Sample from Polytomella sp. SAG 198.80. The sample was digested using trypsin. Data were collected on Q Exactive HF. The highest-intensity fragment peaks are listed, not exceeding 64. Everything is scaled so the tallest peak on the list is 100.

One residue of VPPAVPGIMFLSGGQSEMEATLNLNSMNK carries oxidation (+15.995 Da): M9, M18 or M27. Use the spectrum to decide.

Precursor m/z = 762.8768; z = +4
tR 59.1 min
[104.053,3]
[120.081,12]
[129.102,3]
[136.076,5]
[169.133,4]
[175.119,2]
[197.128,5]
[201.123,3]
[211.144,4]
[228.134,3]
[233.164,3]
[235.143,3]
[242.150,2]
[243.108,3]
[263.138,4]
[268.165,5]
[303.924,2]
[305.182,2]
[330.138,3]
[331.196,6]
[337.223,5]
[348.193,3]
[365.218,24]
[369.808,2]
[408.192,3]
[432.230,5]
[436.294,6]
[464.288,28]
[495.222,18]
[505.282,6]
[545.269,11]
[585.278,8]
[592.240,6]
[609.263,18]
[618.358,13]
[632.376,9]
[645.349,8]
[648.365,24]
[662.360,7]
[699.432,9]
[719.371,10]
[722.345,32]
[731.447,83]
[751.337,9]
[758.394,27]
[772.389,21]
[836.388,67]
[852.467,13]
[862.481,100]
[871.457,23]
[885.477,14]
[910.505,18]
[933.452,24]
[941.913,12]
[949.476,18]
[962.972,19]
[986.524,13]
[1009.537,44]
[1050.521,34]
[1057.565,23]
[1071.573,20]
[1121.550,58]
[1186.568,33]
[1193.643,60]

The peptide is VPPAVPGIMFLSGGQSEMEATLNLNSM(+15.99)NK, with the modification on M27. Looking at y7 at 836.388, y9 at 1050.521 and y10 at 1121.550, the match is with M27, not with M18. Evidence: y7 at 836.388, b9 at 862.481 and y10 at 1121.550. Fits M27. Does not fit M9.

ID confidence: confident
Interpreted peaks:
408.192,y3
495.222,y4
609.263,y5
722.345,y6
836.388,y7
949.476,y8
1050.521,y9
1121.550,y10
197.128,b2
365.218,b4
464.288,b5
618.358,b7
731.447,b8
862.481,b9
1009.537,b10
129.102,y1-H2O
545.269,y5-CH4SO
592.240,y5-NH3
772.389,y7-CH4SO
885.477,y8-CH4SO
986.524,y9-CH4SO
1057.565,y10-CH4SO
169.133,a2
337.223,a4
201.123,int(LS)
228.134,int(LN)
243.108,int(GGQ)
268.165,int(PAV)
330.138,int(SGGQ)
348.193,int(FLS)
505.282,int(IMFL)
104.053,Imm-M
120.081,Imm-F